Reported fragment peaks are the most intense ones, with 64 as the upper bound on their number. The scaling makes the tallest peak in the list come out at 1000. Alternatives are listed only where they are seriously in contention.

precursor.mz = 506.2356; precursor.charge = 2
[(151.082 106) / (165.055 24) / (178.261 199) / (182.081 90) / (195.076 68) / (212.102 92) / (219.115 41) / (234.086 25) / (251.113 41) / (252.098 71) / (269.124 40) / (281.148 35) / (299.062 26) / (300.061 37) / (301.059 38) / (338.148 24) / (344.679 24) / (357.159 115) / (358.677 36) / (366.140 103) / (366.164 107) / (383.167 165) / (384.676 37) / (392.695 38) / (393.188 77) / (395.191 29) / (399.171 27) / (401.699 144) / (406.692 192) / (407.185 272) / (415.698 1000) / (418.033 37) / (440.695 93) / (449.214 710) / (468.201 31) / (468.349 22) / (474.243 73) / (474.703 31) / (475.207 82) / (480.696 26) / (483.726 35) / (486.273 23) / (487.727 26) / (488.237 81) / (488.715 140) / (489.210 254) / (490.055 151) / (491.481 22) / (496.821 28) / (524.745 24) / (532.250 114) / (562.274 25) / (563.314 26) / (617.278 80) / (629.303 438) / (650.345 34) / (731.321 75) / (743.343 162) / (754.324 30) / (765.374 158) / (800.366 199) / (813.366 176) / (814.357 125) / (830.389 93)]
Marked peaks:
y1 182.081
y2 281.148
y3 395.191
y4 532.250
y5 629.303
y6 743.343
y7 800.366
y8^2 449.214
b2 212.102
b3 269.124
b4 383.167
b6 617.278
b7 731.321
b7^2 366.164
b8 830.389
b8^2 415.698
y8-17^2 440.695
b2-17 195.076
b3-18 251.113
b3-17 252.098
b4-17 366.140
b7-18^2 357.159
b8-17 813.366
b8-18^2 406.692
b8-17^2 407.185
Suggested sequence: NPGNPHNVY - 99%
Modifications: none | Monoisotopic mass: 1010.4570 Da | Share of listed intensity explained: 66% | Bond coverage: 8 of 8 | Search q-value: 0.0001 | Neutral mass: 1010.457 Da

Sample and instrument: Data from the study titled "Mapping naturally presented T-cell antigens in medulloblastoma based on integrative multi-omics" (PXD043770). Species: Homo sapiens. Immunopeptidomics atlas of medulloblastoma: HLA class I and class II peptides were immunoprecipitated from tumors of patients and sequenced by LC-MS/MS to find tumor-associated antigens, compared against a benign immunopeptidome database and integrated with transcriptomic and epigenetic data. Each tumor gives HLA class I and, for some, class II eluates, often with repeated injections. Conditions of this sample: material: brain tumor tissue; clinical group: medulloblastoma; extract: HLA class I immunoprecipitation (W6/32). The workflow contained no protease digestion step. Instrument used: Orbitrap Fusion Lumos. Fragmentation used: CID.